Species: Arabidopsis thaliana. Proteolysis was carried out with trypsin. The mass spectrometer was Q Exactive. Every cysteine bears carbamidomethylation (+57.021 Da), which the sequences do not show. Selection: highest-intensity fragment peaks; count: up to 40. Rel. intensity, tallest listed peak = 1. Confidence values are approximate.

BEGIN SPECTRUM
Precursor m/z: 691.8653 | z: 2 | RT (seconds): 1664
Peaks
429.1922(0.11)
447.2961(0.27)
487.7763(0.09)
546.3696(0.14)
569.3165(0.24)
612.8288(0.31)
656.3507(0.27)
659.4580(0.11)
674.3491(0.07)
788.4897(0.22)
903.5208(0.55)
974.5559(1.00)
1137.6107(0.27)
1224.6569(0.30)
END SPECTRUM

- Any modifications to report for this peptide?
  Modifications to report: none.

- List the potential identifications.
  ASSYADELVKTAK
Confidence: secure
Could also be: n/a

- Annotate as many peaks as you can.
  y4 (447.30), y9^2 (487.78), y5 (546.37), y10^2 (569.32), y11^2 (612.83), y12^2 (656.35), y6 (659.46), y7 (788.49), y8 (903.52), y9 (974.56), y10 (1137.61), y11 (1224.66)

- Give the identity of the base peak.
  mz=974.5559; ion=y9; description=the last 9 residues (ADELVKTAK), charge 1+

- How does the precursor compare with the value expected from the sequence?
  The deviation from the calculated m/z of 691.8617 is +5.2 ppm.

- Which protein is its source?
  Fructose-bisphosphate aldolase 2, chloroplastic (FBA2, Q944G9), residues 48 to 60 (other genes whose proteins hold it: 1).